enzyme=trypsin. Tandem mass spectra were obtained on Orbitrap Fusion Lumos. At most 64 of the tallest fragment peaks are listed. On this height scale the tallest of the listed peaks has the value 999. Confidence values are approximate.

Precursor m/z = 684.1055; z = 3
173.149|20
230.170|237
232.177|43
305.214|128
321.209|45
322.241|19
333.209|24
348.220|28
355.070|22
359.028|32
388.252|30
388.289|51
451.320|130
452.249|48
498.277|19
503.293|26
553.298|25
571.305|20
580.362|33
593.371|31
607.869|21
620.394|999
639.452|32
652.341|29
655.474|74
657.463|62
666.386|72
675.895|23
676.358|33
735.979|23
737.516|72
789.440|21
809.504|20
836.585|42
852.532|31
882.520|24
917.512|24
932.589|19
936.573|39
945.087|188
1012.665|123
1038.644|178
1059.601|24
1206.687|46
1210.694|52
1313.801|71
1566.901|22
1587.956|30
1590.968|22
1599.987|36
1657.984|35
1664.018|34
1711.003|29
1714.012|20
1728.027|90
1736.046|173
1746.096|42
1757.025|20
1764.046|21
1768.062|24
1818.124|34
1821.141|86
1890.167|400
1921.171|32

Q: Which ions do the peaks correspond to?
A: b4 1038.64, y1 451.32, intact tag 305.21, y3 1012.67, b1 737.52, y6 1313.80, b2 836.59, b6 1599.99, y2 580.36, b5++ 735.98, y5++ 607.87

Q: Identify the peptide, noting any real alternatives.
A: (tmtpro)-K(tmtpro)VSDK(tmtpro)EK(tmtpro) (high, 99%)

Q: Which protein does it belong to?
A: Dynamin-like GTPase OPA1, mitochondrial (Opa1, P58281), residues 208 to 214; the same sequence is also encoded elsewhere (other genes: 1).